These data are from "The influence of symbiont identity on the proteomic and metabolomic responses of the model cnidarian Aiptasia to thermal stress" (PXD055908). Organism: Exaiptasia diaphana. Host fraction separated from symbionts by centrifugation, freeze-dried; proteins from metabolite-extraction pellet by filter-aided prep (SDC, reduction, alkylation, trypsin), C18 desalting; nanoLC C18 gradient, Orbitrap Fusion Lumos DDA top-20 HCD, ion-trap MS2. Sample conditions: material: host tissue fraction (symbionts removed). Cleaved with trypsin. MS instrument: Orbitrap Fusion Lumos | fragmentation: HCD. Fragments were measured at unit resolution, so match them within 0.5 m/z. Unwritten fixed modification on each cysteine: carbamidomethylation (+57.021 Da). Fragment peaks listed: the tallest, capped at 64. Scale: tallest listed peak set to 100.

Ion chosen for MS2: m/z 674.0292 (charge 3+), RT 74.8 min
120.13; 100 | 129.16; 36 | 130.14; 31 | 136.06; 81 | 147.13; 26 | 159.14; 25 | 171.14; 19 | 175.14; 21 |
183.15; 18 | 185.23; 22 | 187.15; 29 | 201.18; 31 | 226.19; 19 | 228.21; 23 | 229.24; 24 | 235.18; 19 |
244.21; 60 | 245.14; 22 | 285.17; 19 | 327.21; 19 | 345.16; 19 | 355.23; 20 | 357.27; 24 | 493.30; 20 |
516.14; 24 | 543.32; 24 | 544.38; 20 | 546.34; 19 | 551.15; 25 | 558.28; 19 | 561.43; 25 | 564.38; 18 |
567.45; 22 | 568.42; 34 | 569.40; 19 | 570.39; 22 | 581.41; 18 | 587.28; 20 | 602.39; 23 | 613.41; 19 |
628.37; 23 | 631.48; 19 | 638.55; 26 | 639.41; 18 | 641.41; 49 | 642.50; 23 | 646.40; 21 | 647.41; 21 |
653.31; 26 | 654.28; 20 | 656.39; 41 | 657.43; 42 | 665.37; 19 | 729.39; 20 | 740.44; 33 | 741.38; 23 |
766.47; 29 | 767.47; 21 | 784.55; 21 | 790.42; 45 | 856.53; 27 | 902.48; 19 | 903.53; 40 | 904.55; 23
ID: QVVQLSEFGEYVANVLPK, 99%
PTMs: none | Chemical formula: C93H146N22O28 | Precursor error: -1.0 ppm | Intensity explained: 37% | Cleavages seen: 10 of 17 | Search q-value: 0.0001 | Protein: NADH dehydrogenase [ubiquinone] iron-sulfur protein 3, mitochondrial (A0A913XZ70) | Residues: 57-74 | Taxon: Exaiptasia diaphana | Neutral mass: 2019.066 Da
Peak assignments:
ion	m/z
y1	147.13
y2	244.21
y3	357.27
y5	570.39
y6	641.41
y7	740.44
y8	903.53
b2	228.21
b3	327.21
b5	568.42
y1-18	129.16
y2-18	226.19
b7-18	766.47
imm(F)	120.13
imm(Y)	136.06
y6 iso1	642.50
y8 iso1	904.55